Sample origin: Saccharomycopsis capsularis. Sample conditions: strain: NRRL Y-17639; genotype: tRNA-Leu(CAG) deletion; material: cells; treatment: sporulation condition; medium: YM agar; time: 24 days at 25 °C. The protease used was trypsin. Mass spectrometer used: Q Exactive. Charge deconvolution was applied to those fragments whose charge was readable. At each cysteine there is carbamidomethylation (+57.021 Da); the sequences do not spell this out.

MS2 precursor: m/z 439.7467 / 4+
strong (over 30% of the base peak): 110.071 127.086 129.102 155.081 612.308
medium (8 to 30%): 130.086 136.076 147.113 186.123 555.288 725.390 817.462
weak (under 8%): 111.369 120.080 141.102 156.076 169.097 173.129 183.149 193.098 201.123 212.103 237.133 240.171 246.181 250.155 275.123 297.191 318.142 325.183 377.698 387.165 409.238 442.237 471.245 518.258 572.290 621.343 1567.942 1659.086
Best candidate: GKPGYSIVHPVHHTVK (high)
Modifications: none; Monoisotopic mass: 1754.9580 Da; Error: -0.2 ppm; Share of listed intensity explained: 49%; Bond coverage: 5 of 15; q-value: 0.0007; Order not fixed by the main ion series: G1-K2, P3-H9, P10-V11, H12-T14
Identified fragments: 147.113 y1 | 246.181 y2 | 621.343 y5 | 817.462 y7 | 409.238 y7(2+) | 186.123 b2 | 129.102 y1-H2O | 130.086 y1-NH3 | 169.097 b2-NH3 | 572.290 b6-H2O | 318.142 int. PGY | 471.245 int. HPVH | 518.258 int. PGYSI | 110.071 imm H | 136.076 imm Y